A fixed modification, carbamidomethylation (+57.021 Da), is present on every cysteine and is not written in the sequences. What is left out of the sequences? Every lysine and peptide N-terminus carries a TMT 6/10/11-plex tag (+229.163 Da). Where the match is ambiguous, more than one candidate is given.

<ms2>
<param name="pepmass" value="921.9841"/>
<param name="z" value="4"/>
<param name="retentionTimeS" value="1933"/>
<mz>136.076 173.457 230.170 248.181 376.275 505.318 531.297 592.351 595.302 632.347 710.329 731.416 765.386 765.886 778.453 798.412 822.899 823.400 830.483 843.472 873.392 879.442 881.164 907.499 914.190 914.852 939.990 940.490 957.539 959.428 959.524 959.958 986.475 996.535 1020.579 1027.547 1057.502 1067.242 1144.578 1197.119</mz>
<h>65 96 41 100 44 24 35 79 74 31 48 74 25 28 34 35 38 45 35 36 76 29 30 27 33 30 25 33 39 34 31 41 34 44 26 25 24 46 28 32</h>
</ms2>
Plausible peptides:
1. ASSDLSIASSEEDKLSQNACILESVSEK: probable
Modifications: only the fixed ones; Elemental formula: C146[13C]12H265N36[15N]3O58S; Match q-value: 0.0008; Order not fixed by the main ion series: A1-K14, S16-I21, S24-V25
Peaks accounted for: 376.275 (y(1)), 505.318 (y(2)), 592.351 (y(3)), 778.453 (y(5)), 907.499 (y(6)), 1020.579 (y(7)), 939.990 (b(14)++), 996.535 (b(15)++), 230.170 (tag ion), 940.490 (b(14)++ iso1)

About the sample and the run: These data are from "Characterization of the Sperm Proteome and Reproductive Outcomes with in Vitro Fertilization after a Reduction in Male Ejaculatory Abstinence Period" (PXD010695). Derived from Homo sapiens. Sample details: material: sperm from semen; clinical group: normal. Digestion of the proteins employed trypsin. How were the spectra acquired? On Orbitrap Fusion, using HCD.